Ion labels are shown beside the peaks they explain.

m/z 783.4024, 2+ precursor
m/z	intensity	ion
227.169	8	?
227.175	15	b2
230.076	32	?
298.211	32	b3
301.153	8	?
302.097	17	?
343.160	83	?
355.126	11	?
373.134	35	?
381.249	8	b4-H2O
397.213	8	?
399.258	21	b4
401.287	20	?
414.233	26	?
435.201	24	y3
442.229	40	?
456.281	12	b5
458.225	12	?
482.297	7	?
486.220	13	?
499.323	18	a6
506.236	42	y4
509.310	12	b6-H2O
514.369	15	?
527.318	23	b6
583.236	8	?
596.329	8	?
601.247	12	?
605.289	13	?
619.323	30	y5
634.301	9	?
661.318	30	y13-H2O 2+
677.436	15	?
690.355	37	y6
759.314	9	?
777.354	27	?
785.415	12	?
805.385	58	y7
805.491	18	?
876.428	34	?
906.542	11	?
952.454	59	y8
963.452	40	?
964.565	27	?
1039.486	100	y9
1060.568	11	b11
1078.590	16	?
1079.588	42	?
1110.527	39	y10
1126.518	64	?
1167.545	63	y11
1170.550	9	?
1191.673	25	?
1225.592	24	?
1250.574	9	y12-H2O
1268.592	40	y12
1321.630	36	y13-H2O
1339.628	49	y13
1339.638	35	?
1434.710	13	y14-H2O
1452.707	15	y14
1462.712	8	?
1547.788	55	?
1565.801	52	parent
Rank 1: LLATGASFDALAMER
Assignment confidence: 99%
Mods: none
Elemental formula: C68H112N18O22S
Monoisotopic mass: 1564.7919 Da
Matched intensity: 50%
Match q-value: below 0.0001
From protein: Parvulin-like PPIase (CCNA_03163, A0A0H3CAX1)
Species: Caulobacter vibrioides
Apparently also in the isolation window: DNLVYSVDEMVQR, 2+, precursor 784.37. Ions: b2 230.076, b3 343.160, b4 442.229, b5 605.289, y6 777.354, y7 876.428, y8 963.452, y9 1126.518, y10 1225.592

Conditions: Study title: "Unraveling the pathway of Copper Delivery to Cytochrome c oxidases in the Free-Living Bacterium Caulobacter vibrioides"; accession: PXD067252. Origin (species): Caulobacter vibrioides NA1000. Recorded for this sample: strain: NA1000; material: whole cells. The proteins underwent trypsin digestion. Tandem mass spectra were obtained on timsTOF Pro.